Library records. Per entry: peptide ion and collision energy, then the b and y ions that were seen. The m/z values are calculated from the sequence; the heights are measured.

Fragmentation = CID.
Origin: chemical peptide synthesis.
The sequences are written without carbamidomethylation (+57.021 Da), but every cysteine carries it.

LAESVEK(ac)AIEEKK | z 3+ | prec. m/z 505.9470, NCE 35
185.128 (7) (b2)
275.208 (1) (y2)
314.171 (1) (b3)
444.263 (1) (y7++)
500.271 (2) (b5)
558.319 (2) (y9++)
601.835 (15) (y10++)
666.356 (100) (y11++)
701.875 (38) (y12++)

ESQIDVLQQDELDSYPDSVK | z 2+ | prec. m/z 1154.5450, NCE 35
333.213 (3) (y3)
345.140 (2) (b3)
448.240 (3) (y4)
458.225 (3) (b4)
545.293 (100) (y5)
573.251 (5) (b5)
576.775 (1) (y10++)
672.320 (22) (b6)
698.317 (2) (y12++)
708.356 (29) (y6)
785.404 (25) (b7)
795.388 (46) (y7)
910.415 (57) (y8)
913.463 (15) (b8)
925.936 (6) (y16++)
982.478 (6) (y17++)
1023.499 (40) (y9)
1041.521 (23) (b9)
1046.508 (9) (y18++)
1090.024 (3) (y19++)
1267.569 (57) (y11)
1285.591 (12) (b11)
1395.627 (39) (y12)
1398.675 (16) (b12)
1513.702 (20) (b13)
1523.686 (62) (y13)
1600.734 (14) (b14)
1636.770 (66) (y14)
1735.839 (15) (y15)
1763.797 (41) (b15)
1850.865 (17) (y16)
1963.949 (2) (y17)
1975.877 (2) (b17)

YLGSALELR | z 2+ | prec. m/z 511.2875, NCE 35
277.155 (24) (b2)
288.203 (4) (y2)
334.176 (2) (b3)
417.246 (6) (y3)
421.208 (4) (b4)
492.245 (5) (b5)
530.330 (10) (y4)
601.367 (8) (y5)
605.329 (3) (b6)
688.399 (5) (y6)
734.372 (2) (b7)
745.420 (100) (y7)
858.504 (3) (y8)

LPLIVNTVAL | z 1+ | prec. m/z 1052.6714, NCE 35
324.228 (5) (b3)
437.312 (5) (b4)
536.381 (18) (b5)
616.366 (3) (y6)
650.424 (11) (b6)
729.451 (2) (y7)
751.471 (19) (b7)
842.535 (2) (y8)
850.540 (100) (b8)
921.577 (69) (b9)
939.587 (8) (y9)

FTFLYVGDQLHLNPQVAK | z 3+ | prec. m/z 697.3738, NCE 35
249.123 (4) (b2)
396.192 (5) (b3)
453.761 (2) (y8++)
509.276 (8) (b4)
510.303 (4) (y9++)
542.330 (3) (y5)
574.333 (3) (y10++)
631.846 (7) (y11++)
656.373 (3) (y6)
660.357 (33) (y12++)
661.332 (27) (b11++)
672.339 (9) (b5)
709.891 (44) (y13++)
769.457 (2) (y7)
771.408 (6) (b6)
774.896 (2) (b13++)
791.423 (100) (y14++)
828.429 (2) (b7)
847.965 (40) (y15++)
887.452 (1) (b15++)
906.516 (3) (y8)
921.499 (86) (y16++)
936.986 (2) (b16++)
943.456 (1) (b8)
972.023 (7) (y17++)
972.504 (1) (b17++)
1019.600 (1) (y9)

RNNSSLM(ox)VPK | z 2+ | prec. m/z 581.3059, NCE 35
244.166 (56) (y2)
271.151 (1) (b2)
343.234 (7) (y3)
385.194 (1) (b3)
410.193 (5) (b7++)
459.727 (1) (b8++)
472.226 (2) (b4)
490.269 (3) (y4)
508.253 (4) (b9++)
559.258 (5) (b5)
672.342 (10) (b6)
690.385 (2) (y6)
777.417 (1) (y7)
819.378 (19) (b7)
891.460 (10) (y8)
918.446 (100) (b8)
1005.503 (3) (y9)

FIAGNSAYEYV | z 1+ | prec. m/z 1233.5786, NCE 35
503.261 (4) (b5)
573.255 (8) (y4)
590.293 (4) (b6)
644.293 (34) (y5)
661.330 (7) (b7)
731.325 (2) (y6)
824.394 (19) (b8)
845.368 (5) (y7)
902.389 (19) (y8)
953.436 (57) (b9)
973.426 (40) (y9)
1116.500 (100) (b10)

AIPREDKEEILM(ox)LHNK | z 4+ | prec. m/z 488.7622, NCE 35
185.128 (2) (b2)
424.232 (1) (y10+++)
442.755 (13) (y7++)
462.575 (5) (y11+++)
567.325 (1) (b5)
589.973 (100) (y14+++)
602.645 (1) (b15+++)

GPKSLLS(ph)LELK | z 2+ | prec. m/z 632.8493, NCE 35
242.150 (7) (b5++)
260.197 (33) (y2)
283.176 (20) (b3)
335.165 (1) (y5++)
370.208 (5) (b4)
389.239 (7) (y3)
391.707 (1) (y6++)
438.733 (1) (b8++)
448.249 (4) (y7++)
483.293 (20) (b5)
491.765 (2) (y8++)
502.324 (25) (y4)
503.254 (5) (b9++)
555.812 (49) (y9++)
559.797 (5) (b10++)
596.377 (42) (b6)
604.339 (100) (y10++)
669.322 (23) (y5)
763.375 (2) (b7)
782.406 (8) (y6)
876.459 (4) (b8)
895.490 (6) (y7)
982.522 (25) (y8)
1005.502 (18) (b9)
1110.617 (2) (y9)
1118.586 (14) (b10)

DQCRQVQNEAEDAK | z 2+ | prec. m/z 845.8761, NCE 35
333.177 (6) (y3)
462.219 (3) (y4)
515.230 (1) (b8++)
533.257 (10) (y5)
560.225 (4) (b4)
579.751 (3) (b9++)
615.270 (3) (b10++)
644.318 (4) (y11++)
662.299 (5) (y6)
679.791 (3) (b11++)
688.283 (5) (b5)
724.333 (4) (y12++)
737.305 (2) (b12++)
772.823 (4) (b13++)
776.342 (9) (y7)
787.352 (16) (b6)
788.363 (100) (y13++)
904.401 (5) (y8)
915.410 (20) (b7)
1003.469 (3) (y9)
1029.453 (8) (b8)
1131.528 (4) (y10)
1158.496 (20) (b9)
1229.533 (10) (b10)
1358.575 (21) (b11)
1473.602 (51) (b12)
1544.639 (11) (b13)